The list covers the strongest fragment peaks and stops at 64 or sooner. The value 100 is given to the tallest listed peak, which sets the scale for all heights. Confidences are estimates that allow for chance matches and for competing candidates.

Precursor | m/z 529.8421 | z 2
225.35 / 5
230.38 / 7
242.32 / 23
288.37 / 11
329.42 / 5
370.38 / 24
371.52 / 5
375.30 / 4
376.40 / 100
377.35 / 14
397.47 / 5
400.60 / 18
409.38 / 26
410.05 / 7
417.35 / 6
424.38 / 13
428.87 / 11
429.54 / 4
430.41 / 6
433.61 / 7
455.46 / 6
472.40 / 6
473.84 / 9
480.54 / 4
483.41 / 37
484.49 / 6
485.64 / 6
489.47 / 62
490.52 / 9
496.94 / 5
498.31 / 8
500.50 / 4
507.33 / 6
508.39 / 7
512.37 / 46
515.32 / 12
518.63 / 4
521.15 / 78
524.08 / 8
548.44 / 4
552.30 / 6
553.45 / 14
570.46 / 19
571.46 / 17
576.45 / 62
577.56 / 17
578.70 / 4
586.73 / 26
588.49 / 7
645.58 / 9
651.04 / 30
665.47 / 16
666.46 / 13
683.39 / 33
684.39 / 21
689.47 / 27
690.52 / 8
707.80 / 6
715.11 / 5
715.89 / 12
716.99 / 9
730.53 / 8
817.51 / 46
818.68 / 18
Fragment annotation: y1 +K[TMT6plex] = 376.40; y2 +L = 489.47; y3 +S = 576.45; y4 +L = 689.47; y5 +Q = 817.51; y5^2 = 409.38; b2 +LQ = 242.32; b3 +Q = 370.38; b4 +L = 483.41; b5 +S = 570.46; b6 +L = 683.39; y2-NH3 = 472.40; b2-NH3 = 225.35; b5-H2O = 552.30; b5-NH3 = 553.45; b6-H2O = 665.47; precursor-H2O^2 = 521.15; b3 M+1 = 371.52; y1 M+1 = 377.35; b4 M+1 = 484.49; y2 M+1 = 490.52; y3 M+1 = 577.56; y4 M+1 = 690.52; y5 M+1 = 818.68
Likeliest peptide: LQQLSLK[TMT6plex], probability 0.95
Modifications: a TMT 6/10/11-plex tag on K7 | Elemental formula: C45[13C]4H88N11[15N]O13 | Calculated mass: 1057.6698 Da | Share of listed intensity explained: 62% | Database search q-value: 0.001 | Protein match: EMILIN-1 (Emilin1, Q99K41) | Residues: 805-811 | Order not shown by the fragments: L1-Q2

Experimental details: The sample under study is from Mus musculus. Digestion enzyme: trypsin. Fragmentation by CID; spectra measured on Orbitrap Fusion. Expect fragment mass errors of up to 0.5 m/z.